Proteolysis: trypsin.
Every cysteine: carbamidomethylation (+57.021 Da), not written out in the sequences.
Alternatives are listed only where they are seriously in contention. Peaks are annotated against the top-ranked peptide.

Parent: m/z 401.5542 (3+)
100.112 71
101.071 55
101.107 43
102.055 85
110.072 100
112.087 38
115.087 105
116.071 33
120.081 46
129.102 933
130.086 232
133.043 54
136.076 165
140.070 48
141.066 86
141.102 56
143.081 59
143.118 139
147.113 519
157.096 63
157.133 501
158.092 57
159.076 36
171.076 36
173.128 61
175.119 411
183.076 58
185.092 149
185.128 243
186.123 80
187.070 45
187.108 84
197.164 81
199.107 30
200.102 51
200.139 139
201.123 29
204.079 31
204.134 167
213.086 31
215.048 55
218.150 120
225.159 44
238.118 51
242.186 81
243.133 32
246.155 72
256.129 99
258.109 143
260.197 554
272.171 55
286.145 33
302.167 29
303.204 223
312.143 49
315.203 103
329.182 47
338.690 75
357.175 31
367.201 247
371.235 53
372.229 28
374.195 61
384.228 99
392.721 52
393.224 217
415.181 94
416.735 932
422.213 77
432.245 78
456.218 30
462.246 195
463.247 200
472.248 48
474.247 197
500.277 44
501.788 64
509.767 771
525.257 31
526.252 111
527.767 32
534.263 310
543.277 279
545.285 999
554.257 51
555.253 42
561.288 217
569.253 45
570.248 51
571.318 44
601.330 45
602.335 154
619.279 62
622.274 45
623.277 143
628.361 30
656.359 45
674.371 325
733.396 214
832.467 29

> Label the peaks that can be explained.
y1+ +R 175.119, y5+ 534.263, y6++ +K[Methyl] 338.690, y7+ +G 733.396, y7++ 367.201, y8+ +V 832.467, y8++ 416.735, y9++ +D 474.247, y10++ +A 509.767, y11++ +A 545.285, b2+ +LA 185.128, y1-NH3+ 158.092, a2+ 157.133, int AAD 258.109, int AADV 357.175, Imm-Q 101.071, Imm-R-NH3 112.087

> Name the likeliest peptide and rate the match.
{"LAADVGK[Methyl]GSSQR": "high"}

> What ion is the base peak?
It is y11++ at m/z 545.285: the last 11 residues (AADVGKGSSQR), charge 2+.